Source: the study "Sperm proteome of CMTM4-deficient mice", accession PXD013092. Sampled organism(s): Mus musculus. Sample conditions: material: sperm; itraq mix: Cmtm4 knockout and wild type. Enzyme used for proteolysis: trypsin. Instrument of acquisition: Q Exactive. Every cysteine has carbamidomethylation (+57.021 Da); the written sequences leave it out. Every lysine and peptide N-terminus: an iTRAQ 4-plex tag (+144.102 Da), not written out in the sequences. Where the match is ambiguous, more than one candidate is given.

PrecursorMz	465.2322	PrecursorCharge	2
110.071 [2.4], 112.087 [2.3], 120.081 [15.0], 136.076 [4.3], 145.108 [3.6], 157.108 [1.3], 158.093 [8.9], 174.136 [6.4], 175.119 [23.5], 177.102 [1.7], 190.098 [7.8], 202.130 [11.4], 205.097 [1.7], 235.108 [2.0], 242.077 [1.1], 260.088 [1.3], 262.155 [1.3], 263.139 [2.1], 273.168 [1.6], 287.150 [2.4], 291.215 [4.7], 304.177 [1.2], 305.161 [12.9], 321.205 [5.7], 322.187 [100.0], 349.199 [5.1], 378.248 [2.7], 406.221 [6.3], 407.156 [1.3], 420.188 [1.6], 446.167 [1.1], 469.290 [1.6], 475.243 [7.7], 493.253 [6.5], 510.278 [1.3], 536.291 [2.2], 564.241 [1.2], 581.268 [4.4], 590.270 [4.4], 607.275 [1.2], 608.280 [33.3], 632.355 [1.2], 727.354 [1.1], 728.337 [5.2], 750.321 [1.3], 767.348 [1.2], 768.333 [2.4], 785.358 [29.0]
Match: GFGSDFR
Confidence in the match: very strong, 99%
Chemical formula: C39[13C]3H60N11[15N]O12; Calculated mass: 928.4525 Da; Error: -2.8 ppm; Explained intensity: 79%; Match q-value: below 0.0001; Protein match: Beta-hexosaminidase subunit beta (Hexb, P20060); Protein positions: 354-360; Protein's organism: Mus musculus; Neutral mass: 928.450 Da; Residues whose order the peaks leave open: none
Explained peaks:
Imm-R-NH3: 112.09
Imm-F: 120.08
cleaved tag: 145.11
y1-H2O: 157.11
y1-NH3: 158.09
a1: 174.14
y1: 175.12
int. FG-CO: 177.10
b1: 202.13
int. FG: 205.10
int. GSD-H2O: 242.08
int. GSD: 260.09
y2-H2O: 304.18
y2-NH3: 305.16
a2: 321.21
y2: 322.19
b2: 349.20
b3: 406.22
int. FGSD: 407.16
y3-NH3: 420.19
b4-H2O: 475.24
b4: 493.25
y5-NH3: 564.24
y5: 581.27
b5-H2O: 590.27
b5: 608.28
y6: 728.34